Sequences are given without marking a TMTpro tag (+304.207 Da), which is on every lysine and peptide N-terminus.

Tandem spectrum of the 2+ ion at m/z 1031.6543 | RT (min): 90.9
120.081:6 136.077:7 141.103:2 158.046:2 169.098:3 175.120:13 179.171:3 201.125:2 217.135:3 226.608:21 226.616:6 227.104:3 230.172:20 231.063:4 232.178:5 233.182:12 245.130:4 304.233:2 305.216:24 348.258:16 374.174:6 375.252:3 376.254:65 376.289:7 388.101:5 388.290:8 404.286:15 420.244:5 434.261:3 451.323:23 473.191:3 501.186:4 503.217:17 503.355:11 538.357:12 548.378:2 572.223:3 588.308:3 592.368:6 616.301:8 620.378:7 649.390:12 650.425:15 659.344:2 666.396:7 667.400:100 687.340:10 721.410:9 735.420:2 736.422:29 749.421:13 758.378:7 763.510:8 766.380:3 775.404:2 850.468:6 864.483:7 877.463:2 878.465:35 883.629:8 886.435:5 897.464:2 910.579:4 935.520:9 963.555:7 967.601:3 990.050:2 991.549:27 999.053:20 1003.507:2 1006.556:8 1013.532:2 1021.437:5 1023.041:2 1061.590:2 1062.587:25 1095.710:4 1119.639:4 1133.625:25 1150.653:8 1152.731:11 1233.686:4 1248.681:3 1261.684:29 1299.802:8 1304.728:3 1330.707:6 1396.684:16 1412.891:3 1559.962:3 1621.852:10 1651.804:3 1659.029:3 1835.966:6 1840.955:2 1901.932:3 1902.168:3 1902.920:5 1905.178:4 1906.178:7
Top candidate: VVFIFGPDKK [0.90]
Modified residues: only the fixed ones
Chemical formula: C81[13C]21H163N15[15N]6O22
Precursor mass error: +6.4 ppm
Explained intensity: 16%
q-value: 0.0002
Source protein: Peroxiredoxin-6 (Prdx6, O08709)
Measured neutral mass: 2061.294 Da
Peak annotations:
tag ion 305.216
y1 451.323
b3 650.425
b1 404.286
y5 1152.731
b2 503.355
b4 763.510
y6 1299.802
y2 883.629
a1 376.289
F immonium 120.081
b5 910.579
y4 1095.710
y7 1412.891
b6 967.601
y8 1559.962
y9 1659.029

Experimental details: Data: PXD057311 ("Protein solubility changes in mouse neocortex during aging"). Biological source: Mus musculus. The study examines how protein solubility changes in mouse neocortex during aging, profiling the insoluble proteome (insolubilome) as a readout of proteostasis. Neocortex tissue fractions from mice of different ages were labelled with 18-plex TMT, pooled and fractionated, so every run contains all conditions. Conditions of this sample: run type: fraction series; material: neocortex; fraction: basic pH fraction 54. The proteins were cleaved with trypsin. For these measurements the instrument was Orbitrap Exploris 480 and fragmentation was done by HCD.